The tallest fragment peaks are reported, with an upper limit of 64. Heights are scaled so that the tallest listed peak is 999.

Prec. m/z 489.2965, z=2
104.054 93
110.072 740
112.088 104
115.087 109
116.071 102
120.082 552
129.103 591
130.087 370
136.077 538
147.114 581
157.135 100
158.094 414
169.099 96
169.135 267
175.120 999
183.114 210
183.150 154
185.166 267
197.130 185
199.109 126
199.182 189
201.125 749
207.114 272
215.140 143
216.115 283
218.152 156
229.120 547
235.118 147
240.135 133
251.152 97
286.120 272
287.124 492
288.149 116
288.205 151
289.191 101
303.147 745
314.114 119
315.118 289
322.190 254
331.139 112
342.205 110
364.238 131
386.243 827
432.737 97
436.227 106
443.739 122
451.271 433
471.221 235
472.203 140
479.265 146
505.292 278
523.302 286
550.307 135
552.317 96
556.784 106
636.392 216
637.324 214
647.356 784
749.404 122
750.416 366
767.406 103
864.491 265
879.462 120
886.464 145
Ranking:
  LDIIHPAAK, probability 99%
Modified residues: none
Error: +8.1 ppm
Share of listed intensity explained: 32%
Bonds covered: 7 of 8
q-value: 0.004
Protein match: T-complex protein 1 subunit eta (A0A8R2APR7)
Measured neutral mass: 976.578 Da
Assignments:
110.072 → imm. H
129.103 → y1-H2O
130.087 → y1-NH3
147.114 → y1
201.125 → a2
218.152 → y2
229.120 → b2
240.135 → internal PAA
289.191 → y3
342.205 → b3
364.238 → internal IIH
386.243 → y4
479.265 → internal DIIH
523.302 → y5
636.392 → y6

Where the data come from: The specimen is from Bombyx mori. Sample conditions: material: whole animal; time: egg, freshly laid (white); stage: egg. Digestion of the proteins employed trypsin. Recorded with HCD fragmentation (instrument: Orbitrap Exploris 480).